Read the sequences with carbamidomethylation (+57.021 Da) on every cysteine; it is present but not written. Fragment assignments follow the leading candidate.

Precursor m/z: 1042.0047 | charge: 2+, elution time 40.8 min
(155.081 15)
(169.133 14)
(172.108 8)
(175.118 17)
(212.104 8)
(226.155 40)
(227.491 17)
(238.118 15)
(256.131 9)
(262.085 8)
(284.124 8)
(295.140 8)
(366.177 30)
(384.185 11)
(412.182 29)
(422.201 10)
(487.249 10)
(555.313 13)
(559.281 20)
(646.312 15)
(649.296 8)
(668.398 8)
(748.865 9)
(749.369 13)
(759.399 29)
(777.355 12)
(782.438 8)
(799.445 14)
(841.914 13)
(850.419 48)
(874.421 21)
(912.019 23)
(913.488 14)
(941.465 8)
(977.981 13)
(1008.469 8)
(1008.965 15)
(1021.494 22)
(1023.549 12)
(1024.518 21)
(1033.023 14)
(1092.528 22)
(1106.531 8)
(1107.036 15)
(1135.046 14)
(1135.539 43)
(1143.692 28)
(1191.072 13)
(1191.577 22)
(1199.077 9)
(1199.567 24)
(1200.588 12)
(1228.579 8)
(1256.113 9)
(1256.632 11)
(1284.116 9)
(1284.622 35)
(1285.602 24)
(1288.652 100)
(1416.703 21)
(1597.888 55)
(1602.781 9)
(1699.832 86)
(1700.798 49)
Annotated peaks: [(1288.652, "y_12"), (1699.832, "y_16"), (850.419, "y_16++"), (366.177, "b_5-H2O"), (759.399, "y_7"), (412.182, "PGEQ internal"), (1021.494, "y_9"), (1092.528, "y_10"), (1191.577, "y_11"), (874.421, "y_8"), (1416.703, "y_13"), (559.281, "y_5"), (175.118, "y_1"), (238.118, "PGT-H2O internal"), (155.081, "GP internal"), (646.312, "y_6"), (977.981, "y_19++"), (841.914, "y_16-NH3++"), (777.355, "b_9-H2O"), (384.185, "b_5"), (256.131, "PGT internal"), (1602.781, "y_15"), (649.296, "b_8-H2O"), (212.104, "GPG internal"), (284.124, "PGE internal")]
Interpretation: AGPGTPGEQPVAFDLSPEASR
Confidence: 0.99
Also possible: nothing close
Modified residues: none; Molecular formula: C90H139N25O32; Theoretical neutral mass: 2082.0018 Da; Precursor mass error: -3.3 ppm; Share of listed intensity explained: 48%; Backbone bonds with an ion: 13 of 20; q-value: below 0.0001; Protein's organism: Bos taurus; Neutral mass: 2081.995 Da; Order not shown by the fragments: A1-G2, P3-T5, G7-E8, P17-S20

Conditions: Sample: Bos taurus. Sample details: strain: Holstein; material: rumen epithelium. Digestion enzyme: trypsin. Precursors were fragmented using HCD; instrument: Q Exactive HF.